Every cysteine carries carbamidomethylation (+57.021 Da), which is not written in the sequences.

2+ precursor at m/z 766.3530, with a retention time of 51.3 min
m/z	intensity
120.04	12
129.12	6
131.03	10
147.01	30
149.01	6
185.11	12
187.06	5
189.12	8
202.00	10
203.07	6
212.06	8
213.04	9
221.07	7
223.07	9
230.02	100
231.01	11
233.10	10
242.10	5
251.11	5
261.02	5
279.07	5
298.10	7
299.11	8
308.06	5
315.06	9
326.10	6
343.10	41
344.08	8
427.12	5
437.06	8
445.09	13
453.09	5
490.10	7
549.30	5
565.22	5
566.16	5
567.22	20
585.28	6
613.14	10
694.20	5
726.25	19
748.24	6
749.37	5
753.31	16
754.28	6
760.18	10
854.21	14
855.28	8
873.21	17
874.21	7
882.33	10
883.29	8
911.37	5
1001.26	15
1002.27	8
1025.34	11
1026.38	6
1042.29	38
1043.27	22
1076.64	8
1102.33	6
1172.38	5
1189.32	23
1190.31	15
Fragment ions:
- y2, 189.12
- y5, 567.22
- y6, 753.31
- y7, 882.33
- y8, 1042.29
- y9, 1189.32
- b2, 230.02
- b3, 343.10
- b4, 490.10
- b8, 1102.33
- y3-H2O, 299.11
- y5-H2O, 549.30
- y8-NH3, 1025.34
- y9-NH3, 1172.38
- b2-H2O, 212.06
- b2-NH3, 213.04
- b3-NH3, 326.10
- a2, 202.00
- a3, 315.06
- immonium F, 120.04
- y6 13C, 754.28
- y8-NH3 13C, 1026.38
- y8 13C, 1043.27
- y9 13C, 1190.31
Best match: DNLFCEWHLQGL [very strong]
Mass error: -0.7 ppm
Matched intensity: 54%
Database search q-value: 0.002
Protein: Cubilin (CUBN, O60494)
Position in protein: 2359-2370
Protein's organism: Homo sapiens
Order not shown by the fragments: D1-N2, L9-Q10, G11-L12

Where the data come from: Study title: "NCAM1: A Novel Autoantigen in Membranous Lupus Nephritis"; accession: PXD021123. Origin (species): Homo sapiens. The sample: material: frozen kidney biopsy tissue; extract: IgG co-immunoprecipitation (protein G beads). The protein sample was treated with trypsin for digestion. Data were collected with HCD fragmentation on Orbitrap Fusion Lumos. Fragment masses are of low resolution, good to about 0.5 m/z.